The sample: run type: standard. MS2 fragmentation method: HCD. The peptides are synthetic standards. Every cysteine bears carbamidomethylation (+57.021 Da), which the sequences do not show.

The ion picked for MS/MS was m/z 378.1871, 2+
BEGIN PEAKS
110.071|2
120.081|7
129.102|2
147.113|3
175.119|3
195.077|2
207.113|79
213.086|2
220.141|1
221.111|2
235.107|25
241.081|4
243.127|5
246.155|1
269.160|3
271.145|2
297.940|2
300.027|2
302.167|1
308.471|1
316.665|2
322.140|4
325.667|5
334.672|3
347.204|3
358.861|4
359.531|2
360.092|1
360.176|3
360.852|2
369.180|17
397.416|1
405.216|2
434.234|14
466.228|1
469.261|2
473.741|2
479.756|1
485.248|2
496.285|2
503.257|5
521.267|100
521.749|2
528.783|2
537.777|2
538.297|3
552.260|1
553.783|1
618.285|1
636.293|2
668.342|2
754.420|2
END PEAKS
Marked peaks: 120.081: immonium F, 175.119: y1+, 207.113: a2+, 235.107: b2+, 246.155: y2+, 322.140: b3+, 325.667: y6-H2O++, 334.672: y6++, 347.204: y3+, 369.180: precursor-H2O++, 434.234: y4+, 503.257: y5-H2O+, 521.267: y5+, 668.342: y6+
Best hit: SFSSTAR
Est. probability: 99%
Elemental formula: C31H50N10O12; Share of listed intensity explained: 78%; Residues the ladder does not order: none